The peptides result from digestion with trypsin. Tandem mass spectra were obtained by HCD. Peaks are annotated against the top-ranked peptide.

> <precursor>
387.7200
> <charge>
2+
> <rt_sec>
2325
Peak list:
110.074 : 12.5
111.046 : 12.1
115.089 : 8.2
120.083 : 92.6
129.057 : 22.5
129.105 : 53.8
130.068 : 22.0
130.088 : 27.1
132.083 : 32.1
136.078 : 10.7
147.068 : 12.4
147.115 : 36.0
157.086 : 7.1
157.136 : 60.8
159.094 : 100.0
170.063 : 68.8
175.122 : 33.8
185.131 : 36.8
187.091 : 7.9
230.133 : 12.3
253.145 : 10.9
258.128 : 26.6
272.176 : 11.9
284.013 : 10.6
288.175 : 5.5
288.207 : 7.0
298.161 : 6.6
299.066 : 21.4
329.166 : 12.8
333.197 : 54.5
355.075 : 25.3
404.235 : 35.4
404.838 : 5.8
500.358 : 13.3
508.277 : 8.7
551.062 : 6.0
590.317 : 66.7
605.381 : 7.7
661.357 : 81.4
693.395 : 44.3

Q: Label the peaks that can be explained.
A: 147.12 y1 +K; 333.20 y2 +W; 404.24 y3 +A; 590.32 y4 +W; 661.36 y5 +A; 185.13 b2 +IA; 129.11 y1-18; 130.09 y1-17; 157.14 a2; 230.13 int(AW-28); 258.13 int(AW); 329.17 int(AWA); 159.09 imm. W

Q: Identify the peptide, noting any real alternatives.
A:
#1 IAWAWK	very high, 99%

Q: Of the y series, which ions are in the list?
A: y1, y2, y3, y4 and y5.

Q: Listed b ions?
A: b2.

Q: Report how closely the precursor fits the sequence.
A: The theoretical m/z is 387.7185, which gives an error of +3.9 ppm.

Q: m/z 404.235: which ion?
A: The m/z 404.235 peak is y3, meaning the last 3 residues (AWK), charge 1+.